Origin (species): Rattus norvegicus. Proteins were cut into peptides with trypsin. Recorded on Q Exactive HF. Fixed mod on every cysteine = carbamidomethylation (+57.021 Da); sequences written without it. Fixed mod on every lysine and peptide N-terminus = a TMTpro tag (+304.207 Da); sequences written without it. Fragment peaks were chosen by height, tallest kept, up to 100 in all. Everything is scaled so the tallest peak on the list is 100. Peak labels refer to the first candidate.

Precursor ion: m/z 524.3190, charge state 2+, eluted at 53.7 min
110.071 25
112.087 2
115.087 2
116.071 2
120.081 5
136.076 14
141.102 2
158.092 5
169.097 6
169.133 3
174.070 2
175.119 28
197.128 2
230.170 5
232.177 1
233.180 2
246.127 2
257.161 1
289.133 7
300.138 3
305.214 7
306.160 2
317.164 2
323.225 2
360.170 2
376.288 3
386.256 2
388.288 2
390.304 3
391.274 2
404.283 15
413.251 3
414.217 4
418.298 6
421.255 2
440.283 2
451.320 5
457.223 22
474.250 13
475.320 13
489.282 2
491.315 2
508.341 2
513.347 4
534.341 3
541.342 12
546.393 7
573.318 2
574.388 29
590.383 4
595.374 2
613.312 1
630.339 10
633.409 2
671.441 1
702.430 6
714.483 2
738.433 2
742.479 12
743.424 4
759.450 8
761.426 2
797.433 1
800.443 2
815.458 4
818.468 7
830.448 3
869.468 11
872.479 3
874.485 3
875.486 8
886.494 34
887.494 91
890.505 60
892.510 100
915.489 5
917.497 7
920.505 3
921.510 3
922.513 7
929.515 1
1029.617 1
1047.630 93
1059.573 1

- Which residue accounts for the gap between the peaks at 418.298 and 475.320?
  Gap 57.022: glycine (G), residue mass 57.021.

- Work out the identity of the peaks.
  - imm(R-17), 112.09
- y1-17, 158.09
- y1, 175.12
- y2-17, 289.13
- internal PAM, 300.14
- tag ion, 305.21
- y2, 306.16
- y3-17, 360.17
- a1, 390.30
- b1, 418.30
- y4-17, 457.22
- y4, 474.25
- b2, 475.32
- a3, 546.39
- y5, 573.32
- b3, 574.39
- y6-17, 613.31
- y6, 630.34
- b4, 671.44
- a5, 714.48
- b5, 742.48
- precursor, 1047.63

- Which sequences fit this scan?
  1. LGVPAMR (99%)

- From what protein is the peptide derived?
  Microtubule-associated protein (Map4, A0A8I5ZRQ1), residues 350 to 356.

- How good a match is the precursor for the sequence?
  m/z (calc) = 524.3188; error = +0.3 ppm.

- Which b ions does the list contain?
  b1, b2, b3, b4 and b5.

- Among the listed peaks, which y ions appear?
  y1, y2, y4, y5 and y6.